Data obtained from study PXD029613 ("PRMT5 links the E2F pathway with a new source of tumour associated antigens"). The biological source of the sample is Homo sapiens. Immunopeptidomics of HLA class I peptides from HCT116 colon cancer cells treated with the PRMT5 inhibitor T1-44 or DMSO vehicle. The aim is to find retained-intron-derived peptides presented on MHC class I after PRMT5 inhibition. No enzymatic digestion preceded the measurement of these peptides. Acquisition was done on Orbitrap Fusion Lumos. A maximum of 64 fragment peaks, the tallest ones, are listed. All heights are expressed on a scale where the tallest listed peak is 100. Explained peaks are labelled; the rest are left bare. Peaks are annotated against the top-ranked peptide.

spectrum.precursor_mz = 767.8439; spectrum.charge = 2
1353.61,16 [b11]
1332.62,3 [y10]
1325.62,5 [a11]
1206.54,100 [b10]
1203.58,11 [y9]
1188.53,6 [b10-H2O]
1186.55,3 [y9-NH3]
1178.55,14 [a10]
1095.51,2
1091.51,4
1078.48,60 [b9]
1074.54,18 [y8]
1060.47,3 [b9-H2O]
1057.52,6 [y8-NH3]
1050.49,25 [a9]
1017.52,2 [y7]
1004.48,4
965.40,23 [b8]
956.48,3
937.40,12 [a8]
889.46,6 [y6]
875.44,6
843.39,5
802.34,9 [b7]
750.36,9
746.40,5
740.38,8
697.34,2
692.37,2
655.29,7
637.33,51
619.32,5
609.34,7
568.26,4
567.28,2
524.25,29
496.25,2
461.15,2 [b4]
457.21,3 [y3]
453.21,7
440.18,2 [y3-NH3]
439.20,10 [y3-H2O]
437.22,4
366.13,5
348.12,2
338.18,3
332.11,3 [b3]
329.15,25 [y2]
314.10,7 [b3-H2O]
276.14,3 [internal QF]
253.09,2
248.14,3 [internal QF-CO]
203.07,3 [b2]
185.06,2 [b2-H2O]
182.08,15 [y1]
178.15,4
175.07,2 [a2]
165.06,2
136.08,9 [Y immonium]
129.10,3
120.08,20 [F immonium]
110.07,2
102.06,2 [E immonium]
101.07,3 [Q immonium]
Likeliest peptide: DSEEGQRYIQFY - very high, 99%
Formula: C68H95N17O24
Mass error: -0.2 ppm
Explained intensity: 69%
Backbone bonds with an ion: 10 of 11
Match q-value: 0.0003
Protein match: UBX domain-containing protein 7 (UBXN7, O94888)
Protein positions: 209-220
Organism: Homo sapiens
Observed mass: 1533.673 Da
Order not shown by the fragments: D1-S2
Probable second peptide in the scan: YSDITIFEKQEY (2+), giving b3 at 366.13, y4 at 567.28, y6 at 843.39, y7 at 956.48